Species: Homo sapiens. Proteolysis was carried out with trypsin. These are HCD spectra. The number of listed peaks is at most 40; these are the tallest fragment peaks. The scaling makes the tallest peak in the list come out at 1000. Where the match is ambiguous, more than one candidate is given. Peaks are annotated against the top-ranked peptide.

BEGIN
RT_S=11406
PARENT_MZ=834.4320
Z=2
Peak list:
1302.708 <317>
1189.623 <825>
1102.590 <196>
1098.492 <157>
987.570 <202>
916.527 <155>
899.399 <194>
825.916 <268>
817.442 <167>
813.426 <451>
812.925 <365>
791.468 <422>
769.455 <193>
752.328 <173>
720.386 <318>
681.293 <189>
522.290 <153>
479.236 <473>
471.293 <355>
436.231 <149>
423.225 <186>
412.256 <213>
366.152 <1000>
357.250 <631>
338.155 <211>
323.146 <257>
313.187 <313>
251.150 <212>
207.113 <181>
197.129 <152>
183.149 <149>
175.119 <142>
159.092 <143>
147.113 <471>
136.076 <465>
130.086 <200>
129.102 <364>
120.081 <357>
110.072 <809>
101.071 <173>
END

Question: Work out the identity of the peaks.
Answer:
b3: 366.152
y11: 1189.623
Imm-H: 110.072
y3: 357.250
b4: 479.236
y1: 147.113
y1-H2O: 129.102
Imm-F: 120.081
y4: 471.293
y13²⁺: 720.386
y12: 1302.708
p-NH3²⁺: 825.916
int HL: 251.150
a3: 338.155
y9: 987.570
y1-NH3: 130.086
y10: 1102.590
b8: 899.399
y7: 769.455
b6: 681.293
b7: 752.328
Imm-Q: 101.071
b10: 1098.492
y8: 916.527

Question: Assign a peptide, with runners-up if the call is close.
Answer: [+43.0058]-GQHLSDAFAQVNPLK
ID confidence: 0.99

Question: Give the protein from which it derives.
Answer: Glutathione S-transferase theta-1 (GSTT1, P30711), residues 38 to 52.

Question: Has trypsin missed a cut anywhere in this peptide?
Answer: None present.